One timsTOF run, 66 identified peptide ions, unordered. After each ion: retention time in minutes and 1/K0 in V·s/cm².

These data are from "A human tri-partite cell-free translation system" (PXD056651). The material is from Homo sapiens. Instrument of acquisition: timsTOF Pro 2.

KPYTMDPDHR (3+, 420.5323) RT 12.6 min; 1/K0 = 0.719
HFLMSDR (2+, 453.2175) RT 27.4 min; 1/K0 = 0.795
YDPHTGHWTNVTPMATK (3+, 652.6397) RT 43.1 min; 1/K0 = 0.887
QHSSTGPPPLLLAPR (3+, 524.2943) RT 60.0 min; 1/K0 = 0.743
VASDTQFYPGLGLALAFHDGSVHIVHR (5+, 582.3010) RT 91.0 min; 1/K0 = 0.818
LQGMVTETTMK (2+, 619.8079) RT 40.9 min; 1/K0 = 0.929
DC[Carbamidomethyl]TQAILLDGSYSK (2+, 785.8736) RT 64.7 min; 1/K0 = 1.016
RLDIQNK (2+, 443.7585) RT 12.6 min; 1/K0 = 0.792
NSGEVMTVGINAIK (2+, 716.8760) RT 66.2 min; 1/K0 = 0.979
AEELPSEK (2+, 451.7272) RT 18.2 min; 1/K0 = 0.775
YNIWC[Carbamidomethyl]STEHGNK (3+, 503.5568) RT 35.4 min; 1/K0 = 0.766
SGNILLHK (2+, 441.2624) RT 21.9 min; 1/K0 = 0.768
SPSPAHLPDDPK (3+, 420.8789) RT 26.0 min; 1/K0 = 0.757
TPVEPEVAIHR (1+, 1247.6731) RT 37.7 min; 1/K0 = 1.543
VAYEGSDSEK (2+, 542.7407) RT 11.9 min; 1/K0 = 0.847
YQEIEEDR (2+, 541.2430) RT 18.8 min; 1/K0 = 0.864
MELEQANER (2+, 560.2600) RT 23.0 min; 1/K0 = 0.851
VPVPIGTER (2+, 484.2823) RT 43.3 min; 1/K0 = 0.811
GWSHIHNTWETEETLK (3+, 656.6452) RT 46.1 min; 1/K0 = 0.851
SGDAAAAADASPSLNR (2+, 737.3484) RT 29.9 min; 1/K0 = 0.981
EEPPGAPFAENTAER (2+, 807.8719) RT 46.9 min; 1/K0 = 1.006
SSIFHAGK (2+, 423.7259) RT 17.3 min; 1/K0 = 0.762
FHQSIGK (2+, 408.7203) RT 10.7 min; 1/K0 = 0.739
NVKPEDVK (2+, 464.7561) RT 9.9 min; 1/K0 = 0.835
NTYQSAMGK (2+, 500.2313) RT 15.2 min; 1/K0 = 0.804
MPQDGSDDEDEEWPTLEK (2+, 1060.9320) RT 63.8 min; 1/K0 = 1.152
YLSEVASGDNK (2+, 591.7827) RT 24.3 min; 1/K0 = 0.879
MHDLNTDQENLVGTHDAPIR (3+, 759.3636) RT 48.0 min; 1/K0 = 0.969
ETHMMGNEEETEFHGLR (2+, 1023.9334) RT 42.5 min; 1/K0 = 1.111
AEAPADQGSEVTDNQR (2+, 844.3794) RT 19.0 min; 1/K0 = 1.034
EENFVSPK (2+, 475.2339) RT 26.4 min; 1/K0 = 0.838
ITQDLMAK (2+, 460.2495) RT 30.5 min; 1/K0 = 0.794
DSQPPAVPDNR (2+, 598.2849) RT 24.6 min; 1/K0 = 0.886
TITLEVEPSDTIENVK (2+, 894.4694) RT 74.3 min; 1/K0 = 1.129
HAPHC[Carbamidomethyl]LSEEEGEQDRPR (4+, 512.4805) RT 13.2 min; 1/K0 = 0.814
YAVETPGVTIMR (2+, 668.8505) RT 66.0 min; 1/K0 = 0.959
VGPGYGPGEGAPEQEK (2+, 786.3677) RT 39.3 min; 1/K0 = 1.001
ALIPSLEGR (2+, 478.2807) RT 62.8 min; 1/K0 = 0.821
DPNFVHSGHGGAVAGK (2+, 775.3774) RT 20.1 min; 1/K0 = 1.019
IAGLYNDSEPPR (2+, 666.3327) RT 44.0 min; 1/K0 = 0.964
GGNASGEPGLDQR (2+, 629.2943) RT 18.2 min; 1/K0 = 0.901
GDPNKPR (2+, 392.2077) RT 2.1 min; 1/K0 = 0.741
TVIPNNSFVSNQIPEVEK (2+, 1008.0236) RT 75.9 min; 1/K0 = 1.159
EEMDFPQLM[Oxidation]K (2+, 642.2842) RT 62.5 min; 1/K0 = 0.934
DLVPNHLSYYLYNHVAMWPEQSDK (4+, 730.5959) RT 94.7 min; 1/K0 = 0.926
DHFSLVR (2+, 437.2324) RT 34.7 min; 1/K0 = 0.798
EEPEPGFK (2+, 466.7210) RT 24.8 min; 1/K0 = 0.863
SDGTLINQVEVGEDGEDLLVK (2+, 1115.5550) RT 87.7 min; 1/K0 = 1.225
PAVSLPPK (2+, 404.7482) RT 36.8 min; 1/K0 = 0.740
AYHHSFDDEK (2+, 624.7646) RT 9.6 min; 1/K0 = 0.913
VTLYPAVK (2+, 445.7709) RT 48.8 min; 1/K0 = 0.814
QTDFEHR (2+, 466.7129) RT 10.0 min; 1/K0 = 0.791
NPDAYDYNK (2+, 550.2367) RT 18.6 min; 1/K0 = 0.848
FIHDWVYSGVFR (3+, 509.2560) RT 78.6 min; 1/K0 = 0.792
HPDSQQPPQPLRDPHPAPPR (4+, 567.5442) RT 28.5 min; 1/K0 = 0.880
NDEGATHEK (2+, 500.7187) RT 0.4 min; 1/K0 = 0.791
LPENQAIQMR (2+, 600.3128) RT 40.2 min; 1/K0 = 0.890
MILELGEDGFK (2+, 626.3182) RT 80.4 min; 1/K0 = 0.946
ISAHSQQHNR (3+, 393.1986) RT 2.8 min; 1/K0 = 0.696
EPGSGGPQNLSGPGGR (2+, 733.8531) RT 25.1 min; 1/K0 = 0.940
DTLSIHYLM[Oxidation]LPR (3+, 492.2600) RT 77.9 min; 1/K0 = 0.782
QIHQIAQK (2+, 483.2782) RT 9.6 min; 1/K0 = 0.814
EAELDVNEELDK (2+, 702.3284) RT 50.5 min; 1/K0 = 0.978
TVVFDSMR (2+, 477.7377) RT 47.3 min; 1/K0 = 0.810
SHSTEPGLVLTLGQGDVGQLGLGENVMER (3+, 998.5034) RT 94.8 min; 1/K0 = 1.063
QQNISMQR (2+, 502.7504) RT 16.6 min; 1/K0 = 0.838